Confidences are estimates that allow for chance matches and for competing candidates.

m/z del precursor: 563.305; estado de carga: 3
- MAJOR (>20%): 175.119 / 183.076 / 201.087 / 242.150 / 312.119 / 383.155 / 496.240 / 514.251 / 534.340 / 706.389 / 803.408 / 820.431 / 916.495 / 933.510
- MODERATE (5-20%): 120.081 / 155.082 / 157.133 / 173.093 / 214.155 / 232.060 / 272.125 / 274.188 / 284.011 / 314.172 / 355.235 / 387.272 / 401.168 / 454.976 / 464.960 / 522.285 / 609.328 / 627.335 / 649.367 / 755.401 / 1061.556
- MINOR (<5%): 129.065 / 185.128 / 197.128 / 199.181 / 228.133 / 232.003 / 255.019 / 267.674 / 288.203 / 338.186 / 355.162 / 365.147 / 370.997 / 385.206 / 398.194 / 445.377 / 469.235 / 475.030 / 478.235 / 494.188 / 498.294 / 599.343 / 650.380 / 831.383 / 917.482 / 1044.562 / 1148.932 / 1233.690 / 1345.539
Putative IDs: {"EAEALLQLNGDFLVR": "99%"}
Calculated mass: 1686.8941 Da; Matched intensity: 84%; From protein: SHC-transforming protein 1 (SHC1, P29353); Taxon: Homo sapiens; Measured neutral mass: 1686.893 Da; Order taken from the database: E1-A2, E3-A4
Explained peaks:
y1: 175.119
y2: 274.188
y3: 387.272
y4: 534.340
y4 2+: 267.674
y5: 649.367
y6: 706.389
y7: 820.431
y8: 933.510
b2: 201.087
b4: 401.168
b5: 514.251
b6: 627.335
b7: 755.401
y7-NH3: 803.408
y8-NH3: 916.495
y9-H2O 2+: 522.285
b2-H2O: 183.076
b3-H2O: 312.119
b4-H2O: 383.155
b5-H2O: 496.240
b6-H2O: 609.328
a2: 173.093
a6: 599.343
AL-CO internal: 157.133
AL internal: 185.128
LQ-CO internal: 214.155
LN internal: 228.133
LQ internal: 242.150
AEA internal: 272.125
EAL internal: 314.172
LLQ internal: 355.235
AEAL internal: 385.206
F immonium: 120.081

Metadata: The sample originates from Homo sapiens. The proteins underwent trypsin digestion. The method of fragmentation was HCD.